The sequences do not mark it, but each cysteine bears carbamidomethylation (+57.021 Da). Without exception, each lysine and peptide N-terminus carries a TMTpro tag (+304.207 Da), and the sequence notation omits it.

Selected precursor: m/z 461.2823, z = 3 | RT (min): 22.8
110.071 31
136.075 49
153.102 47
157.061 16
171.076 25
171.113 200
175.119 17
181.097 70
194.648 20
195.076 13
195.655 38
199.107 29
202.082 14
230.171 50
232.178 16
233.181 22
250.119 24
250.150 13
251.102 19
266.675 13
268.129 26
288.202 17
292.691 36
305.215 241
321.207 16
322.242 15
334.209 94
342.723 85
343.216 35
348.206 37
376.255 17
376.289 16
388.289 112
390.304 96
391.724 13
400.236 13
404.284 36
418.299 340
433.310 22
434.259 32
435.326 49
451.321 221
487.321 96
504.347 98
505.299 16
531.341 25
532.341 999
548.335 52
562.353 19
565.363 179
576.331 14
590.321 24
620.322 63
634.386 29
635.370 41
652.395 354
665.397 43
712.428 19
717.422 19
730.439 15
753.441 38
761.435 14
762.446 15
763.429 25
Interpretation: LNPTSNK
Estimated confidence: 99%
Alternative assignments: n/a
Modified residues: only the fixed ones
Chemical formula: C48[13C]14H106N12[15N]4O18
Precursor error: +2.1 ppm
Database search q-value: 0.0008
Protein's organism: Homo sapiens
Observed mass: 1380.825 Da
Assigned peaks:
110.071 31 none
136.075 49 none
153.102 47 none
157.061 16 none
171.076 25 none
171.113 200 PT-28 internal
175.119 17 none
181.097 70 PT-18 internal
194.648 20 none
195.076 13 none
195.655 38 none
199.107 29 PT internal
202.082 14 SN internal
230.171 50 none
232.178 16 none
233.181 22 none
250.119 24 none
250.150 13 none
251.102 19 none
266.675 13 none
268.129 26 none
288.202 17 none
292.691 36 none
305.215 241 intact tag
321.207 16 none
322.242 15 none
334.209 94 none
342.723 85 none
343.216 35 none
348.206 37 none
376.255 17 none
376.289 16 none
388.289 112 none
390.304 96 a1
391.724 13 none
400.236 13 none
404.284 36 none
418.299 340 b1
433.310 22 y1-18
434.259 32 none
435.326 49 none
451.321 221 y1
487.321 96 none
504.347 98 a2
505.299 16 none
531.341 25 none
532.341 999 b2
548.335 52 y2-17
562.353 19 none
565.363 179 y2
576.331 14 none
590.321 24 none
620.322 63 none
634.386 29 y3-18
635.370 41 y3-17
652.395 354 y3
665.397 43 none
712.428 19 b4-18
717.422 19 none
730.439 15 b4
753.441 38 y4
761.435 14 none
762.446 15 none
763.429 25 none

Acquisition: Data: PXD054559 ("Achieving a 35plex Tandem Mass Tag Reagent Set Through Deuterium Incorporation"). Origin (species): Homo sapiens. Sample details: material: cells. Peptides were produced with trypsin as the protease. Method used for fragmentation: HCD.